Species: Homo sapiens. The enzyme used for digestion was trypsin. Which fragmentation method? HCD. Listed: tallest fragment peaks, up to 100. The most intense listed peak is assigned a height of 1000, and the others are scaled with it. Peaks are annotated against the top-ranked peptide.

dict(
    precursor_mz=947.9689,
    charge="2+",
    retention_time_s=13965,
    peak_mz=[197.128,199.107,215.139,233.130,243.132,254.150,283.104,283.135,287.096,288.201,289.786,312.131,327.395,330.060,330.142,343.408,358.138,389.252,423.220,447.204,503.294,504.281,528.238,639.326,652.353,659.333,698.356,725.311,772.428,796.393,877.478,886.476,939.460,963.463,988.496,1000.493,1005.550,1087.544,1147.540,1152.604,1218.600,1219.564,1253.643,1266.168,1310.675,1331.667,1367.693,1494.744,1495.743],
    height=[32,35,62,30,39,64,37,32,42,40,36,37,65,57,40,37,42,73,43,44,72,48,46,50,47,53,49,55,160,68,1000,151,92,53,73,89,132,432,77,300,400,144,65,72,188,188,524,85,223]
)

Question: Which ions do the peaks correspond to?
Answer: y2 +LR 288.201; y4 +QS 503.294; y7 +PTA 772.428; y8 +N 886.476; y10 +SN 1087.544; y11 +M 1218.600; y12 +L 1331.667; y13 +Y 1494.744; b3-H2O 254.150; b6-H2O 659.333; p-NH3^2 939.460

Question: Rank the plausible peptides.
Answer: GTLEYLMSNNPTAQSLR - 0.99
Probable co-eluting peptide: VADGGGAGGTFQPYLDTLR (2+, m/z 947.97): y3 389.252; y4 504.281; b7 528.238; y7 877.478; y9 1152.604; y10 1253.643; y11 1310.675; y12 1367.693; y14 1495.743